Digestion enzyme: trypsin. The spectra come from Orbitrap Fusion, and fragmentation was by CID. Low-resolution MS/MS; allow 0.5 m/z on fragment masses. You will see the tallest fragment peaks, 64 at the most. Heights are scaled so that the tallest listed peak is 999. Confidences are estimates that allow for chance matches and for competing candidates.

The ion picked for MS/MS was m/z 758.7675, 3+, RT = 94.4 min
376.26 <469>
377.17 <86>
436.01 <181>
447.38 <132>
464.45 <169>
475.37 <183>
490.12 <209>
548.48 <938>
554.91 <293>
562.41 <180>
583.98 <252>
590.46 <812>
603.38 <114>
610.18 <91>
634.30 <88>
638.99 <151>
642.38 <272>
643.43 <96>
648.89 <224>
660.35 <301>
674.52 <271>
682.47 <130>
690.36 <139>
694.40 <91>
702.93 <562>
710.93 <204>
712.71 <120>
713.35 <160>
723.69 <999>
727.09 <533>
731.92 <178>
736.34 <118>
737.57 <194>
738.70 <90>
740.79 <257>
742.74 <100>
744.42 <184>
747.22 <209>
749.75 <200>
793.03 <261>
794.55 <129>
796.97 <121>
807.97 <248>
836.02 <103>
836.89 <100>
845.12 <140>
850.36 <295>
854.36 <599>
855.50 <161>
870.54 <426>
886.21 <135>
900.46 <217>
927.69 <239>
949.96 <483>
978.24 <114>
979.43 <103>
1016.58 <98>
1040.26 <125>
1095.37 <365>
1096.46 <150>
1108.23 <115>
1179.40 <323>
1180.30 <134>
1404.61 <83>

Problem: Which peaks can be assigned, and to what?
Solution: 376.26 y1 +K[+229.1629], 475.37 y2 +V, 603.38 y3 +Q, 660.35 y4 +G, 870.54 y6 +PL, 436.01 y6++, 927.69 y7 +G, 464.45 y7++, 1095.37 y9 +PA, 548.48 y9++, 583.98 y10++ +A, 796.97 y14++, 854.36 y15++ +D, 682.47 b4, 554.91 b8++, 1179.40 b9 +A, 590.46 b9++, 638.99 b10++ +P, 674.52 b11++ +A, 1404.61 b12 +G, 702.93 b12++, 807.97 b14++ +PL, 900.46 b16++ +GQ, 949.96 b17++ +V, 642.38 y4-H2O, 377.17 y1 13C, 643.43 y4-H2O 13C, 1096.46 y9 13C, 1180.30 b9 13C

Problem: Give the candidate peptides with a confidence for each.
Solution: [+229.1629]-THVDSPLEAPAGPLGQVK[+229.1629] (99%)

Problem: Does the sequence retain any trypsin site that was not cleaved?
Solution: None present.

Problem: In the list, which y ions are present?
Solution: y1, y2, y3, y4, y6, y7, y9, y10, y14 and y15.

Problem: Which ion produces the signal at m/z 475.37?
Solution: Peak m/z 475.37 -> y2: the last 2 residues (VK), charge 1+.